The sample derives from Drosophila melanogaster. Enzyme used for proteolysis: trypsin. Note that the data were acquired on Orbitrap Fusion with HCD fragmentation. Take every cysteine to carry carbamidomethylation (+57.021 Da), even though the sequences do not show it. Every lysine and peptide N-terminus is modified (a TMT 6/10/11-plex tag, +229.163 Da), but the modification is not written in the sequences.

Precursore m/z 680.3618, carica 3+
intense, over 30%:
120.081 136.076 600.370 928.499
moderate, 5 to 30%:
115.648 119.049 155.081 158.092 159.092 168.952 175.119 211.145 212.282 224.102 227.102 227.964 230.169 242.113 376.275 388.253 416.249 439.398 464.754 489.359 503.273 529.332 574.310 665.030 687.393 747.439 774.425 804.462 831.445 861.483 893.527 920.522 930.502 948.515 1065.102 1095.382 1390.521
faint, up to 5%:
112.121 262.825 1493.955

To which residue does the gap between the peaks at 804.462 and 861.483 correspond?
Gap of 57.021 observed, consistent with residue mass 57.021 for glycine (G).

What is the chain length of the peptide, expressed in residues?
Its length is 17 residues.

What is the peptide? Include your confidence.
WIAFGGSYPGSLAAWAR
Probability correct: 99%

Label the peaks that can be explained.
136.076 imm Y
928.499 y9
600.370 b3
120.081 imm F
831.445 y8
529.332 b2
230.169 cleaved tag
175.119 y1
861.483 b6
930.502 b7-H2O
948.515 b7
416.249 b1
920.522 a7
242.113 PGS internal
747.439 b4
574.310 y5
687.393 y6
155.081 PG internal
464.754 y9(2+)
774.425 y7
804.462 b5
388.253 a1
159.092 imm W
158.092 y1-NH3
503.273 y4
224.102 PGS-H2O internal